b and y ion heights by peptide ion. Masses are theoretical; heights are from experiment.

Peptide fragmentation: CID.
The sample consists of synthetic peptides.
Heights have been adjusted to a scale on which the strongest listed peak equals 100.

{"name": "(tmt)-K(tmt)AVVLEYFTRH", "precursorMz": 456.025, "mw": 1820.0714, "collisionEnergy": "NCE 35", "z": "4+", "peakList": [[549.868, 100, "b6^2+"], [428.805, 46, "b4^2+"], [556.008, 39, "b10^3+"], [485.347, 37, "b5^2+"], [631.400, 34, "b7^2+"], [560.294, 21, "y4"], [413.226, 18, "y3"], [362.182, 12, "y5^2+"], [723.357, 9, "y5"], [379.270, 6, "b3^2+"], [156.077, 5, "y1"], [280.651, 5, "y4^2+"], [704.934, 3, "b8^2+"], [312.178, 2, "y2"], [426.704, 2, "y6^2+"], [852.400, 2, "y6"], [412.224, 1, "y10^3+"], [617.833, 1, "y10^2+"]]}

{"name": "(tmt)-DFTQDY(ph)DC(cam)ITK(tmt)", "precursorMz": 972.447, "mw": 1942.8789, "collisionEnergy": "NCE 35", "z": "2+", "peakList": [[750.438, 100, "y4"], [836.399, 88, "b5"], [1194.455, 65, "b7"], [1108.495, 60, "y6"], [345.197, 29, "b1"], [477.323, 25, "y2"], [1223.522, 23, "y7"], [376.276, 22, "y1"], [492.266, 19, "b2"], [1599.696, 19, "y10"], [1452.628, 18, "y9"], [721.372, 16, "b4"], [593.313, 15, "b3"], [1467.570, 13, "b9"], [865.465, 10, "y5"], [1354.486, 9, "b8"], [1079.428, 8, "b6"], [590.407, 6, "y3"], [800.352, 3, "y10^2+"], [1568.618, 3, "b10"]]}

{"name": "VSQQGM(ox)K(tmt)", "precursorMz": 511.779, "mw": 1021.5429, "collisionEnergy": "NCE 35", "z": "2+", "peakList": [[580.333, 100, "y3"], [418.729, 83, "y5^2+"], [708.391, 61, "y4"], [462.245, 57, "y6^2+"], [376.276, 52, "y1"], [443.225, 32, "b4"], [523.311, 19, "y2"], [354.699, 14, "y4^2+"], [500.246, 13, "b5"], [647.282, 11, "b6"], [315.166, 6, "b3"], [187.108, 2, "b2"], [836.450, 2, "y5"]]}

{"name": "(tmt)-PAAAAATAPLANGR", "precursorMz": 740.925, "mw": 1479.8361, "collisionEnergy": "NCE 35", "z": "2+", "peakList": [[941.516, 100, "y10"], [1012.553, 98, "y11"], [540.334, 94, "b4"], [611.371, 91, "b5"], [469.297, 89, "b3"], [870.479, 81, "y9"], [682.409, 76, "b6"], [799.442, 64, "y8"], [627.357, 63, "y6"], [1083.591, 61, "y12"], [398.260, 59, "b2"], [783.456, 51, "b7"], [854.493, 43, "b8"], [698.394, 41, "y7"], [1154.628, 21, "y13"], [1064.630, 11, "b10"], [1306.732, 11, "b13"], [1135.667, 8, "b11"], [232.140, 5, "y2"], [417.220, 4, "y4"], [1249.710, 4, "b12"], [400.225, 3, "y8^2+"], [471.262, 3, "y10^2+"], [530.305, 3, "y5"], [951.546, 3, "b9"], [327.223, 2, "b1"], [346.183, 2, "y3"], [542.299, 1, "y12^2+"], [577.817, 1, "y13^2+"]]}

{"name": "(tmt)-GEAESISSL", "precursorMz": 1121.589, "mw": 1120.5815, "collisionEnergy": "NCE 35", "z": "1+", "peakList": [[703.346, 100, "b5"], [816.430, 88, "b6"], [903.462, 68, "b7"], [616.314, 65, "b4"], [990.494, 36, "b8"], [416.234, 20, "b2"], [487.271, 16, "b3"]]}

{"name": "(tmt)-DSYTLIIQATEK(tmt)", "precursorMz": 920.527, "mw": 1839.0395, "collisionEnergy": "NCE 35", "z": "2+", "peakList": [[809.424, 100, "b5"], [677.403, 53, "y4"], [805.462, 53, "y5"], [1031.630, 50, "y7"], [1035.592, 50, "b7"], [696.340, 41, "b4"], [606.366, 33, "y3"], [376.276, 31, "y1"], [922.508, 28, "b6"], [1163.651, 27, "b8"], [1144.714, 26, "y8"], [1245.762, 24, "y9"], [595.292, 20, "b3"], [1495.857, 19, "y11"], [1234.688, 18, "b9"], [505.318, 16, "y2"], [345.197, 14, "b1"], [432.229, 12, "b2"], [1464.778, 10, "b11"], [1408.825, 8, "y10"], [1335.736, 7, "b10"]]}

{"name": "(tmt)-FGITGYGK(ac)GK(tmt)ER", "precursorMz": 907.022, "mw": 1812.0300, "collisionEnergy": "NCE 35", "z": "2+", "peakList": [[1266.700, 100, "y9"], [819.966, 94, "b11^2+"], [1165.653, 73, "y8"], [1436.806, 66, "y11"], [1638.926, 58, "b11"], [718.441, 57, "y4"], [434.260, 53, "b2"], [547.344, 52, "b3"], [868.477, 52, "b6"], [377.239, 46, "b1"], [945.568, 44, "y6"], [648.392, 37, "b4"], [1108.631, 31, "y7"], [705.413, 29, "b5"], [888.546, 21, "y5"], [473.288, 20, "y6^2+"], [548.305, 19, "b8^2+"], [1095.604, 17, "b8"], [755.445, 15, "b10^2+"], [633.854, 14, "y9^2+"], [583.330, 13, "y8^2+"], [1152.625, 11, "b9"], [661.419, 10, "y3"], [925.498, 10, "b7"], [1379.784, 9, "y10"], [690.396, 7, "y10^2+"], [1509.883, 6, "b10"], [554.819, 5, "y7^2+"], [304.162, 2, "y2"]]}

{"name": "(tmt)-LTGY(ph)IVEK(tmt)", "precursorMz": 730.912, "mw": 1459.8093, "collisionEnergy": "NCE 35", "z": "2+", "peakList": [[1118.570, 100, "y7"], [376.276, 88, "y1"], [1017.522, 71, "y6"], [1085.548, 70, "b7"], [343.254, 50, "b1"], [505.318, 40, "y2"], [956.506, 34, "b6"], [444.302, 31, "b2"], [604.387, 31, "y3"], [717.471, 25, "y4"], [857.437, 21, "b5"], [744.353, 15, "b4"], [960.500, 13, "y5"], [501.323, 10, "b3"], [559.788, 5, "y7^2+"], [359.239, 3, "y4^2+"]]}

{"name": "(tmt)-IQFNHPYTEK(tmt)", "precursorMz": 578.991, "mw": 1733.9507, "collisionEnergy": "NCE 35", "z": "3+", "peakList": [[433.745, 100, "y5^2+"], [869.483, 87, "b5"], [606.366, 82, "y3"], [866.482, 62, "y5"], [435.245, 55, "b5^2+"], [732.424, 49, "b4"], [769.429, 27, "y4"], [376.276, 24, "y1"], [505.318, 23, "y2"], [565.303, 12, "b7^2+"], [483.772, 7, "b6^2+"], [471.313, 6, "b2"], [618.381, 6, "b3"], [680.348, 6, "b9^2+"], [502.274, 5, "y6^2+"], [343.254, 3, "b1"], [559.296, 3, "y7^2+"], [615.827, 3, "b8^2+"], [696.859, 2, "y9^2+"], [385.218, 1, "y4^2+"]]}

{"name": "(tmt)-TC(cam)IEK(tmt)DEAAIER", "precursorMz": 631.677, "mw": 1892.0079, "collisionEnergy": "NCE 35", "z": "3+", "peakList": [[604.333, 100, "b3"], [603.334, 94, "b6^2+"], [859.955, 62, "b11^2+"], [688.362, 60, "y6"], [738.892, 47, "b9^2+"], [559.320, 35, "y5"], [667.855, 34, "b7^2+"], [795.434, 24, "b10^2+"], [580.827, 23, "y8^2+"], [781.906, 21, "y11^2+"], [733.375, 17, "b4"], [545.820, 10, "b5^2+"], [331.218, 7, "b1"], [491.249, 7, "b2"], [803.389, 5, "y7"], [488.283, 4, "y4"], [645.349, 4, "y9^2+"], [304.162, 2, "y2"], [417.246, 2, "y3"], [1562.805, 2, "y11"]]}

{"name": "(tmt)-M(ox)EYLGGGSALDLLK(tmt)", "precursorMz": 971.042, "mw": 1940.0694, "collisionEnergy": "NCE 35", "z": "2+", "peakList": [[602.444, 100, "y3"], [1339.640, 57, "b11"], [1159.688, 52, "y10"], [376.276, 36, "y1"], [718.422, 29, "y12^2+"], [717.471, 27, "y4"], [782.396, 26, "b4"], [1565.808, 25, "b13"], [1272.772, 24, "y11"], [1435.836, 23, "y12"], [1224.613, 19, "b10"], [1102.667, 18, "y9"], [489.360, 15, "y2"], [953.460, 15, "b7"], [669.312, 14, "b3"], [839.417, 13, "b5"], [896.439, 13, "b6"], [1564.878, 13, "y13"], [506.248, 11, "b2"], [830.555, 11, "y5"], [901.592, 11, "y6"], [1045.646, 11, "y8"], [1452.724, 10, "b12"], [988.624, 8, "y7"], [377.206, 7, "b1"], [1111.529, 7, "b9"], [1040.492, 6, "b8"], [551.837, 2, "y9^2+"]]}

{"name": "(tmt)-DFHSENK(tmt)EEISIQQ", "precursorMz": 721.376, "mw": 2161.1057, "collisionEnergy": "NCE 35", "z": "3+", "peakList": [[844.438, 100, "b10^2+"], [944.496, 84, "b12^2+"], [1008.526, 81, "b13^2+"], [887.954, 43, "b11^2+"], [787.896, 27, "b9^2+"], [845.399, 13, "b5"], [909.465, 10, "y13^2+"], [345.197, 8, "b1"], [629.324, 8, "b3"], [275.135, 6, "y2"], [658.854, 6, "b7^2+"], [475.251, 5, "y4"], [659.364, 5, "y9^2+"], [423.203, 3, "b5^2+"], [588.335, 3, "y5"], [835.931, 3, "y12^2+"], [388.219, 2, "y3"], [492.266, 2, "b2"], [723.375, 2, "b8^2+"], [846.420, 2, "y7"]]}